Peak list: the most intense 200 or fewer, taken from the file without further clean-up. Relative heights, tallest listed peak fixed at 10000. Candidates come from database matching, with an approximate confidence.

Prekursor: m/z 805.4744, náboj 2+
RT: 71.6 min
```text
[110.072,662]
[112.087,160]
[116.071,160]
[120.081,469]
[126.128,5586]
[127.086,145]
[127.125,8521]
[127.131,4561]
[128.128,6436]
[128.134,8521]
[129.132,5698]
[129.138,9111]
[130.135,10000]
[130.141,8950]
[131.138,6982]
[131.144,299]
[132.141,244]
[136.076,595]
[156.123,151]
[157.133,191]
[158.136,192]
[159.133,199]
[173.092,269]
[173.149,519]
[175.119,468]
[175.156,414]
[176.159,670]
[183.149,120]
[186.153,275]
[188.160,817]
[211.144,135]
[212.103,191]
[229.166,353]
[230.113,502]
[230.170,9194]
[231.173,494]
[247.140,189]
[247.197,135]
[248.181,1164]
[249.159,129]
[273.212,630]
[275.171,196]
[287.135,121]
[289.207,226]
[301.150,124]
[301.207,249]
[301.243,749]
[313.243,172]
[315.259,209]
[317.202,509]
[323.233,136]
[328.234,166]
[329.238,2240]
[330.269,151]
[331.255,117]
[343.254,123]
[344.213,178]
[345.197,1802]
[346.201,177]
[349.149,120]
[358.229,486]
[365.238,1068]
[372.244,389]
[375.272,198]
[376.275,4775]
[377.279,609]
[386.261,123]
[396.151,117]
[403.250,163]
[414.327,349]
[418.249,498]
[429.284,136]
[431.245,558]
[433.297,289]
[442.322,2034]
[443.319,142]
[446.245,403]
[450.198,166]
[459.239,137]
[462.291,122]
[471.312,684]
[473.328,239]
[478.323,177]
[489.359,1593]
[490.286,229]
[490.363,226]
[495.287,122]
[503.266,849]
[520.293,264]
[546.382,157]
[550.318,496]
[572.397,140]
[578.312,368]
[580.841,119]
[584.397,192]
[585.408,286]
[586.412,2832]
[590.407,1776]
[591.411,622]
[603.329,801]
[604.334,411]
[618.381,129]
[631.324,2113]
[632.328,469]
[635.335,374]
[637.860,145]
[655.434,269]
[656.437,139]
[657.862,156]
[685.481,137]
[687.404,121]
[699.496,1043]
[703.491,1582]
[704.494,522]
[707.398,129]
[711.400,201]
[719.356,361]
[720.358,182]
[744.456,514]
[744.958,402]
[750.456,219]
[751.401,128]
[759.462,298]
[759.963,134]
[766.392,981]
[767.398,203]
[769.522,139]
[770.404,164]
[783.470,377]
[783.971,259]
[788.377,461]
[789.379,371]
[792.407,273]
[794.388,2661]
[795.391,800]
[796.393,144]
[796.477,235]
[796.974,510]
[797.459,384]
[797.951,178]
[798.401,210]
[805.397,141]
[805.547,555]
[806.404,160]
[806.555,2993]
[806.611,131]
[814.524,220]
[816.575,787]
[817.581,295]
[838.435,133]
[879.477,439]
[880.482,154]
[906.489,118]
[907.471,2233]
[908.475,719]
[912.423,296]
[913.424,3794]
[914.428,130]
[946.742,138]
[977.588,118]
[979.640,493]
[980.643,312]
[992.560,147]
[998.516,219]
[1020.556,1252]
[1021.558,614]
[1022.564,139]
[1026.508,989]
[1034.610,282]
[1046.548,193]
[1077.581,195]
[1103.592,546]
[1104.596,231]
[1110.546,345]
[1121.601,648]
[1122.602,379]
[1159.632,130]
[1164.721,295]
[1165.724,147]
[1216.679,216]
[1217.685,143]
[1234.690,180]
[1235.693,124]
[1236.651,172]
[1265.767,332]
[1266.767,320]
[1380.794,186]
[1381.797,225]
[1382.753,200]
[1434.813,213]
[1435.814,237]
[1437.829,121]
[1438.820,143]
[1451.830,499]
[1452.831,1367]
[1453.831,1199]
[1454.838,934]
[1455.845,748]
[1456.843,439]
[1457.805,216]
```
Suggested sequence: [TMT6plex]-DTGQYILTLK[TMT6plex], 99%
Mods: a TMT 6/10/11-plex tag on the N-terminus and a TMT 6/10/11-plex tag on K10
Molecular formula: C68[13C]8H126N14[15N]2O21
Calculated mass: 1608.9493 Da
Explained intensity: 70%
Protein match: Titin (TTN, A0A5F5PKC5)
Protein positions: 26746-26755
Organism: Equus caballus
Observed mass: 1608.934 Da
Order taken from the database: none
Peak annotations:
- 126.13: reporter ion
- 127.13: reporter ion
- 127.13: reporter ion
- 128.13: reporter ion
- 128.13: reporter ion
- 129.13: reporter ion
- 129.14: reporter ion
- 130.14: reporter ion
- 130.14: reporter ion
- 131.14: reporter ion
- 131.14: reporter ion
- 132.14: reporter ion 13C
- 136.08: Y immonium
- 230.17: whole tag
- 231.17: whole tag 13C
- 287.14: int(TGQ)
- 317.20: a1+
- 345.20: b1+
- 346.20: b1+ 13C
- 349.15: int(GQY)
- 376.28: y1+
- 377.28: y1+ 13C
- 418.25: a2+
- 446.25: b2+
- 450.20: int(TGQY)
- 489.36: y2+
- 490.36: y2+ 13C
- 503.27: b3+
- 572.40: y3-H2O+
- 590.41: y3+
- 591.41: y3+ 13C
- 603.33: a4+
- 604.33: a4+ 13C
- 631.32: b4+
- 632.33: b4+ 13C
- 685.48: y4-H2O+
- 703.49: y4+
- 704.49: y4+ 13C
- 766.39: a5+
- 767.40: a5+ 13C
- 794.39: b5+
- 795.39: b5+ 13C
- 796.39: b5+ 13C2
- 796.48: precursor-H2O++
- 796.97: precursor-NH3++
- 816.58: y5+
- 817.58: y5+ 13C
- 879.48: a6+
- 880.48: a6+ 13C
- 907.47: b6+
- 908.48: b6+ 13C
- 979.64: y6+
- 980.64: y6+ 13C
- 992.56: a7+
- 1020.56: b7+
- 1021.56: b7+ 13C
- 1022.56: b7+ 13C2
- 1103.59: b8-H2O+
- 1104.60: b8-H2O+ 13C
- 1121.60: b8+
- 1122.60: b8+ 13C
- 1164.72: y8+
- 1165.72: y8+ 13C
- 1216.68: b9-H2O+
- 1217.69: b9-H2O+ 13C
- 1234.69: b9+
- 1235.69: b9+ 13C
- 1265.77: y9+
- 1266.77: y9+ 13C

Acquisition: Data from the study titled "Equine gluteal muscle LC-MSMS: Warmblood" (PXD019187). Source organism: Equus caballus. The study asks which molecular changes drive myofibrillar myopathy (MFM) in Warmblood horses. Gluteus medius biopsies from 5 MFM and 4 control Warmblood horses were profiled by TMT10 quantitative proteomics alongside a separate mRNA-seq dataset. Experimental condition: strain: Warmblood; material: gluteus medius muscle; mixed groups: myofibrillar myopathy and control horses in one TMT10 set; extract: RIPA buffer protein extract, tryptic peptides. Protease used: trypsin. Run on Q Exactive HF.